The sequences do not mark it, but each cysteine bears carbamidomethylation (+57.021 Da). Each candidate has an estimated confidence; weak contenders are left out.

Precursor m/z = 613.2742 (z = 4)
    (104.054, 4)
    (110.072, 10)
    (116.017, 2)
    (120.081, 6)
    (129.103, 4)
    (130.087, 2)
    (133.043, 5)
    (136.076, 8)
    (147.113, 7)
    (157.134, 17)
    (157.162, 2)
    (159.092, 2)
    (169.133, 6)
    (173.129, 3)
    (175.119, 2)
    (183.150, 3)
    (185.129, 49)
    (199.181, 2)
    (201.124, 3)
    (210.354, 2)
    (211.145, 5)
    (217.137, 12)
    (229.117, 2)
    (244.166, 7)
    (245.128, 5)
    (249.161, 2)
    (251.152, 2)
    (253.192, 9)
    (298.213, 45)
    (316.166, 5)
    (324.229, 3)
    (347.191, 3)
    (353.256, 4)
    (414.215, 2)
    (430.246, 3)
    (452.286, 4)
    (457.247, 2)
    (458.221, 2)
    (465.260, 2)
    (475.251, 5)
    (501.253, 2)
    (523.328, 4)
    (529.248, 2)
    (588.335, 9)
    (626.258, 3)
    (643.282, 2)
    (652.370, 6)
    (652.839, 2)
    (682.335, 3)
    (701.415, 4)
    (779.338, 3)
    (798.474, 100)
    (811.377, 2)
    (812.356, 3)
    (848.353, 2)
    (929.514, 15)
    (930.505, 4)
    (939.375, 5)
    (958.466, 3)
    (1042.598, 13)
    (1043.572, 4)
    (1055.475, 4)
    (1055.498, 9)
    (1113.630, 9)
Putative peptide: YIHSYDCLLDDPFEHDWPK (confidence 0.99)
Molecular formula: C113H152N26O34S
Theoretical neutral mass: 2449.0685 Da
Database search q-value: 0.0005
Order not fixed by the main ion series: Y1-H3, Y5-D6, P12-F13, H15-D16
Ion assignments:
110.072,immonium H
120.081,immonium F
129.103,y1-H2O+
130.087,y1-NH3+
133.043,immonium C(cam)
136.076,immonium Y
147.113,y1+
159.092,immonium W
244.166,y2+
249.161,a2+
414.215,b3+
430.246,y3+
501.253,b4+
643.282,y10++
682.335,y5+
779.338,b6+
811.377,y6+
939.375,b7+
1055.498,y8+

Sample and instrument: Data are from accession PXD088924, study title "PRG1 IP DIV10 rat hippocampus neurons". Material from Rattus norvegicus was analysed. Sample conditions: material: primary hippocampal neurons, immunoprecipitate; time: 10 days in vitro. Protease used: trypsin. Spectrometer: Q Exactive HF-X. Where isotope peaks gave a fragment's charge, it was converted to its singly charged m/z.